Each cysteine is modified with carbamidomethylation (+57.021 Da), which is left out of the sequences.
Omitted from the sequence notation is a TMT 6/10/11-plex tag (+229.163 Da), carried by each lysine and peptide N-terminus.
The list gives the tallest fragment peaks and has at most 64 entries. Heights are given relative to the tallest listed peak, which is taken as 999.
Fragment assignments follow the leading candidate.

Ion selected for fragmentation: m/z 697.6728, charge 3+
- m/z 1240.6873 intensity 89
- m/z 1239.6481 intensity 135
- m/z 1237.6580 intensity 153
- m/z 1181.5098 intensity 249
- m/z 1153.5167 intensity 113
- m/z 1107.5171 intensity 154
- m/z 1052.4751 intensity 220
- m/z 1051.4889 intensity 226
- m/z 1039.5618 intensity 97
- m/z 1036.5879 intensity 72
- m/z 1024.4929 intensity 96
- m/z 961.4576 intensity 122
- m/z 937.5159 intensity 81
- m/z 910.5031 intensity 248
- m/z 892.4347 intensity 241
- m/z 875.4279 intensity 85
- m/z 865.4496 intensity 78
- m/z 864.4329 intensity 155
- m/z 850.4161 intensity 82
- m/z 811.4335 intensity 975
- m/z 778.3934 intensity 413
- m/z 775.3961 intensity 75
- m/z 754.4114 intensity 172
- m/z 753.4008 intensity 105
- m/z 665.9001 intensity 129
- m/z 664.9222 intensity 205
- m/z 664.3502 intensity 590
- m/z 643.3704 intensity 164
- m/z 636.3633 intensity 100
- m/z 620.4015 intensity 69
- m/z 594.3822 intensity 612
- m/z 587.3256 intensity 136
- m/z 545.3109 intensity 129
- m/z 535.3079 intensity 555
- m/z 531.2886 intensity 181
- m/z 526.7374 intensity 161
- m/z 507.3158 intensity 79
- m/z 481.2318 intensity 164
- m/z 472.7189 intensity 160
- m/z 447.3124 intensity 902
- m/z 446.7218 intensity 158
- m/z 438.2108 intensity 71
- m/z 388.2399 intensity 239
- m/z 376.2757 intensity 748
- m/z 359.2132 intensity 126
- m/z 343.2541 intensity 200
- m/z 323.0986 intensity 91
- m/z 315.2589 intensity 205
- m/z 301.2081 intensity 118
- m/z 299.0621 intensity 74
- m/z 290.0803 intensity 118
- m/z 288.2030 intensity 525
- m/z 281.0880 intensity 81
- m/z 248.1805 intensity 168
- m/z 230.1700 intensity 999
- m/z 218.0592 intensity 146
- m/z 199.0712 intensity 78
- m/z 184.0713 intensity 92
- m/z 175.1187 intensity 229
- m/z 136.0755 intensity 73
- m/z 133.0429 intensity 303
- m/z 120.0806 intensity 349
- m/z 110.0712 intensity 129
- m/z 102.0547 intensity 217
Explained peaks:
102.0547	imm E
120.0806	imm F
133.0429	imm C(cam)
218.0592	int GC
230.1700	tag ion
290.0803	int CE
301.2081	b1
376.2757	y1
388.2399	b2
447.3124	y2
507.3158	a3
535.3079	b3
594.3822	y3
664.3502	b4
754.4114	y4
778.3934	b5
811.4335	y5
892.4347	b6
910.5031	y6
1052.4751	b7
1153.5167	a8
1181.5098	b8
Top candidate: ASFENNCEVGCFAK (99%)
Modifications: only the fixed ones; Chemical formula: C84[13C]8H141N21[15N]2O28S2; Share of listed intensity explained: 60%; Order taken from the database: none

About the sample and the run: Sample origin: Rattus norvegicus. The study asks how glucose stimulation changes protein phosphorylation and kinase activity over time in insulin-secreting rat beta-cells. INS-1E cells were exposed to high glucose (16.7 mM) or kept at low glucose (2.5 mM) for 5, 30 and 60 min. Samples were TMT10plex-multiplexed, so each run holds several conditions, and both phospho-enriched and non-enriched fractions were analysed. Experimental condition: strain: INS-1E; material: cell lysate; medium: Krebs-Ringer bicarbonate HEPES buffer; multiplexed conditions: high glucose 16.7 mM and low glucose 2.5 mM at 5, 30 and 60 min. Digested with trypsin. Instrument for these spectra: LTQ Orbitrap Elite.